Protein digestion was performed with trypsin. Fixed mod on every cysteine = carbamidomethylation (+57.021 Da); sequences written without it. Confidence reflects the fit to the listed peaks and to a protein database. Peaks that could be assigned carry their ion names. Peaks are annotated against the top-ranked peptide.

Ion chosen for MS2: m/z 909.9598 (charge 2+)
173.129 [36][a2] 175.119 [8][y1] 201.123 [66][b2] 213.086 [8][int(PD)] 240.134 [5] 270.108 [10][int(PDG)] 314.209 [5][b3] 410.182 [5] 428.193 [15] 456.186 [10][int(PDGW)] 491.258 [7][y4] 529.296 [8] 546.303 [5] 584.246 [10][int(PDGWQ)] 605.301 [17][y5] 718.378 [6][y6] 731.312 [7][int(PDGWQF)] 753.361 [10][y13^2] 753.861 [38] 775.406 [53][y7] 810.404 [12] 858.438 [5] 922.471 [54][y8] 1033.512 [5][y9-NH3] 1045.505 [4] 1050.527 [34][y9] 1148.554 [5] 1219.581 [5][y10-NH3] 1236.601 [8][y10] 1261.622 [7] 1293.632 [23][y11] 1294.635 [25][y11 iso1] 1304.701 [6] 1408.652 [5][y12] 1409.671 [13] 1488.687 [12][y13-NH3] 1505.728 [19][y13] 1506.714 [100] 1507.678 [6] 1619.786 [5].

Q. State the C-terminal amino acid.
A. Arginine, R.

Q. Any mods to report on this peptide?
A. No modifications to list.

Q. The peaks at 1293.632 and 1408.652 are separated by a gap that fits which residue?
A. The spacing comes out at 115.020. That corresponds to aspartate (D), residue mass 115.027.

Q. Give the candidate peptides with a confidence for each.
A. TVIPDGWQFGLNTNTR
Confidence: 99%